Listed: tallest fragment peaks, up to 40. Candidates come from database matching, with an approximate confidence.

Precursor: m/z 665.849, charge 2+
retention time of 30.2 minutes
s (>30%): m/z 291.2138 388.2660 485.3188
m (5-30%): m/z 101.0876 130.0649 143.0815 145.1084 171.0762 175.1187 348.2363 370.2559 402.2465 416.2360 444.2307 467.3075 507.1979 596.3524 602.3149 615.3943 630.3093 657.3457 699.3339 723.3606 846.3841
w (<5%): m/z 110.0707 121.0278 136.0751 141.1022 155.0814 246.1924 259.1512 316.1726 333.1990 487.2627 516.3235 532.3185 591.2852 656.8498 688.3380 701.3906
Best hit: (itraq4)-NGQWSEPPK(itraq4)
Probability: 99%
Other candidates: none
Modified residues: an iTRAQ 4-plex tag on the N-terminus and an iTRAQ 4-plex tag on K9
Monoisotopic mass: 1329.6921 Da
Matched intensity: 75%
Bond coverage: 7 of 8
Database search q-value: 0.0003
Observed mass: 1329.683 Da
Order not shown by the fragments: S5-E6
Identified fragments: whole tag at 145.1084, b1 at 259.1512, y1 at 291.2138, b2 at 316.1726, y2-H2O at 370.2559, y2 at 388.2660, a3 at 416.2360, b3 at 444.2307, y3-H2O at 467.3075, y3 at 485.3188, y4-H2O at 596.3524, a4 at 602.3149, b4 at 630.3093, p-H2O++ at 656.8498, p-H2O++ isotope at 657.3457, b5-H2O at 699.3339, y5 at 701.3906, b6 at 846.3841

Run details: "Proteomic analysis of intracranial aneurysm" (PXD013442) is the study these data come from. Species: Homo sapiens. Sample conditions: material: brain vessel tissue; groups in itraq mix: control and three intracranial aneurysm subgroups (pooled). The proteins underwent trypsin digestion. MS instrument: LTQ Orbitrap | fragmentation: HCD.